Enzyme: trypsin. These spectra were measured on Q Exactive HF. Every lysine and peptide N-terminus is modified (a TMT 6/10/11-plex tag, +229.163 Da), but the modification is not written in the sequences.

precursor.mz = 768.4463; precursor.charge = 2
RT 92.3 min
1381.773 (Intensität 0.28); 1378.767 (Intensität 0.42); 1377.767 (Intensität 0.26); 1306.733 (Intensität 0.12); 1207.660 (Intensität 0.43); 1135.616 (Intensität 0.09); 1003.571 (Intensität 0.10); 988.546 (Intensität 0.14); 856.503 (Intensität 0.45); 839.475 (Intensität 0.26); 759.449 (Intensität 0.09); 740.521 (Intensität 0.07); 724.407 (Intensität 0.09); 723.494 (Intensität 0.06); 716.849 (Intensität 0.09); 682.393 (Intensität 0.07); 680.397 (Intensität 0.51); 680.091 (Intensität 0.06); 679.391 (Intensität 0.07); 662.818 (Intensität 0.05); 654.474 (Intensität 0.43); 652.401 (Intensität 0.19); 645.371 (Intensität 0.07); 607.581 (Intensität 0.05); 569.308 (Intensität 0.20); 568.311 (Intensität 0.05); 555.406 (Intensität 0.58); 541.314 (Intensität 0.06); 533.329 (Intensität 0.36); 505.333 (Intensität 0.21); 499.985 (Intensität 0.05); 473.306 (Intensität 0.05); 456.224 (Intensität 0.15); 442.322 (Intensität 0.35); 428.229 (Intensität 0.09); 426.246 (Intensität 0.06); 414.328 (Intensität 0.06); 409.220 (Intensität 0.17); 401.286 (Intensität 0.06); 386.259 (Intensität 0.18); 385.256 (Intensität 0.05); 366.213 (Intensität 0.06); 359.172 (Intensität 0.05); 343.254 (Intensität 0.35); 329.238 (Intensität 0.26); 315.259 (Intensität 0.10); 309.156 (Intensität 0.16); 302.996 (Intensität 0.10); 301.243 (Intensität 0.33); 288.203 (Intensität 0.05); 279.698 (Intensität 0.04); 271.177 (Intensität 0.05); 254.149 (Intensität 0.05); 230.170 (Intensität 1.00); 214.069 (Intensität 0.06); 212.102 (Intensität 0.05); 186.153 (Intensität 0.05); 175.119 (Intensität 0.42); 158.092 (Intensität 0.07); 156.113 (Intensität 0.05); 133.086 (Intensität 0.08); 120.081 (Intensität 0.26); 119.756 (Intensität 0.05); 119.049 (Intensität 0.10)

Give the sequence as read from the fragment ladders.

The precursor m/z of 768.4463 at charge 2+ translates to a neutral mass of 1534.878 Da.

y ladder from the C-terminus, baseline water + proton = 19.018:
y1 175.119: +156.101 = R
y2 288.203: +113.084 = L/I
y3 401.286: +113.083 = L/I
y ion 759.449: +358.163 = a gap, not read here
y ion 856.503: +97.054 = P
y ion 1003.571: +147.068 = F
y ion 1207.660: +204.089 = a mass that would fit F + G
Going from the last y ion to the whole peptide (MH+): 328.23 = V with the terminal +229.16

b series, read from the N-terminus, starting from a proton (1.007):
b1 329.238: +328.231 = V with the terminal +229.16
b2 386.259: +57.021 = G
b3 533.329: +147.070 = F
b4 680.397: +147.068 = F
b ion 988.546: +308.149 = a gap, not read here
b ion 1135.616: +147.070 = F
What is left from the last b ion to MH+ less water: 382.26 = a gap, not read here

From b 988.546, y 759.449 and the neutral mass: 211.10 = a mass that would fit N + P

What the steps support is VGFFP(211.10 Da)FLLR; they leave the rest open. L = Leu or Ile.

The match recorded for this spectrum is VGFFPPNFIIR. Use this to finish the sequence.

Gap 211.10 -> PN (211.096)
Its calculated mass is 1534.886 Da, and the precursor gives 1534.878.

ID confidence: almost certain, 99%
Peaks accounted for: Imm-F (120.081), y1-NH3 (158.092), y1 (175.119), cleaved tag (230.170), y2-NH3 (271.177), y2 (288.203), a1 (301.243), PPN internal (309.156), b1 (329.238), PNF internal (359.172), b2 (386.259), y3 (401.286), FPPN internal (456.224), a3 (505.333), b3 (533.329), PPNFI internal (569.308), y5-NH3 (645.371), a4 (652.401), b4 (680.397), PPNFII internal (682.393), y6 (759.449), y7-NH3 (839.475), y7 (856.503), b7 (988.546), y8 (1003.571), b8 (1135.616), y10 (1207.660)